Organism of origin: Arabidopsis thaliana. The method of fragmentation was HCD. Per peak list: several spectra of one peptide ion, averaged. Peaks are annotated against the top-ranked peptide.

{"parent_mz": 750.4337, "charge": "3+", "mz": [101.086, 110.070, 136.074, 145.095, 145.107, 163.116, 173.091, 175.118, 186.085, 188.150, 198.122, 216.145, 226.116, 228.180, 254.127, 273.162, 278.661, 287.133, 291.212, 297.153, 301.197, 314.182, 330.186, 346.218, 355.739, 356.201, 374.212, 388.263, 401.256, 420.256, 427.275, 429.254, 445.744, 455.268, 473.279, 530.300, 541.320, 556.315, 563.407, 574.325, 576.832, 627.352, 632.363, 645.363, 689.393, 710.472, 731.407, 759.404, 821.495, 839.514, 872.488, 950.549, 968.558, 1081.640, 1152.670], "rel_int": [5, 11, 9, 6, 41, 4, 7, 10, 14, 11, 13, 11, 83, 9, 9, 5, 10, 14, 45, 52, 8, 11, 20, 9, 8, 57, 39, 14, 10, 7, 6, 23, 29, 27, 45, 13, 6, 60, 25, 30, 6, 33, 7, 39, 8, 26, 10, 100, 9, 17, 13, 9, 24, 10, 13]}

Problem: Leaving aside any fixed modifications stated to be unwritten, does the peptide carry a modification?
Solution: Yes, an iTRAQ 4-plex tag on the N-terminus, an iTRAQ 4-plex tag on K16 and an iTRAQ 4-plex tag on K17.

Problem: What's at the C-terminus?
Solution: The residue is lysine (K).

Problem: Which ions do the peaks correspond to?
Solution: 291.212 (y1 +K(itraq4)), 563.407 (y2 +K(itraq4)), 710.472 (y3 +F), 355.739 (y3(2+)), 839.514 (y4 +E), 420.256 (y4(2+)), 968.558 (y5 +E), 1081.640 (y6 +I), 541.320 (y6(2+)), 1152.670 (y7 +A), 576.832 (y7(2+)), 689.393 (y9(2+) +PQ), 216.145 (b1 +(itraq4)-A), 273.162 (b2 +G), 374.212 (b3 +T), 473.279 (b4 +V), 574.325 (b5 +T), 645.363 (b6 +A), 759.404 (b7 +N), 872.488 (b8 +I), 821.495 (y4-H2O), 950.549 (y5-H2O), 632.363 (y8-NH3(2+)), 356.201 (b3-H2O), 455.268 (b4-H2O), 556.315 (b5-H2O), 627.352 (b6-H2O), 188.150 (a1), 346.218 (a3), 731.407 (a7), 145.095 (int(TA-CO)), 173.091 (int(TA)), 186.085 (int(AN)), 198.122 (int(PQ-CO)), 226.116 (int(PQ)), 287.133 (int(TAN)), 297.153 (int(PQA)), 145.107 (tag ion)

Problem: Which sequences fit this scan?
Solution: (itraq4)-AGTVTANIPQAIEEFK(itraq4)K(itraq4)
Chance of being right: 99%

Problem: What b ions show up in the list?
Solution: b1, b2, b3, b4, b5, b6, b7 and b8.